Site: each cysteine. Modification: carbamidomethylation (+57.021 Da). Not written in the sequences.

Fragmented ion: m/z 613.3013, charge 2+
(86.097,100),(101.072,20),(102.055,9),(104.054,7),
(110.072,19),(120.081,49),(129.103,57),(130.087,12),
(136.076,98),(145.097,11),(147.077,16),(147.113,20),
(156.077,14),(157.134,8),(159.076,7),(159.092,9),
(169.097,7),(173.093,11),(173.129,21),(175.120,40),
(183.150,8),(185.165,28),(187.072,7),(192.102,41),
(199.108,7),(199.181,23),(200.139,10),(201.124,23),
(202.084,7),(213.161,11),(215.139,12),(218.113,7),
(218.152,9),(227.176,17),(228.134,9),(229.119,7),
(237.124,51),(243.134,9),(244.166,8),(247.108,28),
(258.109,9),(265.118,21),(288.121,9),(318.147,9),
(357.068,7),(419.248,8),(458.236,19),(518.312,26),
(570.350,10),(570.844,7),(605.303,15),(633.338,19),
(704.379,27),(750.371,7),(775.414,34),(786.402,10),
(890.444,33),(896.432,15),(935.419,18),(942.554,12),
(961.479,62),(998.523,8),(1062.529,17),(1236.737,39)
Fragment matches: 175.120 (y1); 419.248 (y3); 518.312 (y4); 633.338 (y5); 704.379 (y6); 775.414 (y7); 890.444 (y8); 961.479 (y9); 1062.529 (y10); 265.118 (b2); 247.108 (b2-18); 318.147 (b3-18); 237.124 (a2); 145.097 (internal-TA-28); 159.076 (internal-AD-28); 173.093 (internal-TA); 185.165 (internal-VI-28); 187.072 (internal-AD); 213.161 (internal-VI); 258.109 (internal-ADA); 288.121 (internal-TAD); 86.097 (imm(L/I)); 104.054 (imm(M)); 136.076 (imm(Y))
Leading candidate: YTADAADVIMR
Posterior probability: 99%
Formula: C52H84N14O18S | Calculated mass: 1224.5809 Da | Mass error: +5.8 ppm | Bonds covered: 9 of 10 | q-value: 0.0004 | Taxon: Sordaria macrospora | Observed mass: 1224.588 Da

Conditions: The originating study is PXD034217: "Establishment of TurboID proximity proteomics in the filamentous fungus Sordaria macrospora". This one is from Sordaria macrospora. Sample details: material: mycelium; medium: Sordaria Westergaard's medium with 50 nM biotin and 40 mg/L arginine; time: 4 days growth; treatment: biotin boost 10 µM, 30 min; extract: biotin affinity purification (Strep-Tactin). Peptides were produced with trypsin as the protease. Acquired on Q Exactive HF. Fragments with a clear isotope pattern were recalculated as singly charged ions.